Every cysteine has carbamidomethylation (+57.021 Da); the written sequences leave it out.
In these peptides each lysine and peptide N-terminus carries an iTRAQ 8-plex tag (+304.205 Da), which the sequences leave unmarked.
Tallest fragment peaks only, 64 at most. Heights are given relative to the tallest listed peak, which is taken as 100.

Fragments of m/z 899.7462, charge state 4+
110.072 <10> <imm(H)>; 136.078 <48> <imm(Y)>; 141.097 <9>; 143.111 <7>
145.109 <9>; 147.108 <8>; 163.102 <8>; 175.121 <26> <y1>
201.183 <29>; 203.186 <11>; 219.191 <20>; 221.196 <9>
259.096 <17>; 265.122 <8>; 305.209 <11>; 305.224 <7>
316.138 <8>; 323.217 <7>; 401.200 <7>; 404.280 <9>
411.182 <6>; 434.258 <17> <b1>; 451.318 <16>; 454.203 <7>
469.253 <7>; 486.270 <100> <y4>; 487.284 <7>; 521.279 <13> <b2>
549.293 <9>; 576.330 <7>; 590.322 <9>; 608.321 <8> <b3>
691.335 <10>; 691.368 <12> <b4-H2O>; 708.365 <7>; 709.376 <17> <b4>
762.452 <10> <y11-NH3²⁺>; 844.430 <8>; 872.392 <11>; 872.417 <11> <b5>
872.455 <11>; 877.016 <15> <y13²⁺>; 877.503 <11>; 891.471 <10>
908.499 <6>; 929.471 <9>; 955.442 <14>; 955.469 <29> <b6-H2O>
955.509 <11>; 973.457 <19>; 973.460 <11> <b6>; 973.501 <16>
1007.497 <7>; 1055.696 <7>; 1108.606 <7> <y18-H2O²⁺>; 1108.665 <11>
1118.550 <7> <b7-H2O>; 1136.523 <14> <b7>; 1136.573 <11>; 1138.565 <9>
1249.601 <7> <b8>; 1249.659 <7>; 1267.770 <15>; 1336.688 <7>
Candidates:
1. ESSTYTYLLADASHPDKPALLIDPVDR (90%)
Modifications: only the fixed ones; Chemical formula: C147[13C]14H255N39[15N]2O51; Error: +14.6 ppm; Intensity explained: 44%; Bond coverage: 11 of 26; Observed mass: 3594.956 Da; Residues whose order the peaks leave open: L9-H14, P15-D23, P24-D26

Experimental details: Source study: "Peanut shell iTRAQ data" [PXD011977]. Sample source (organism): Arachis hypogaea. Sample conditions: run type: fraction series; material: shell; extract: high-pH reversed-phase peptide fraction; itraq channels: mixed treatment conditions. Digestion of the proteins employed trypsin. Analysis was carried out on TripleTOF 5600.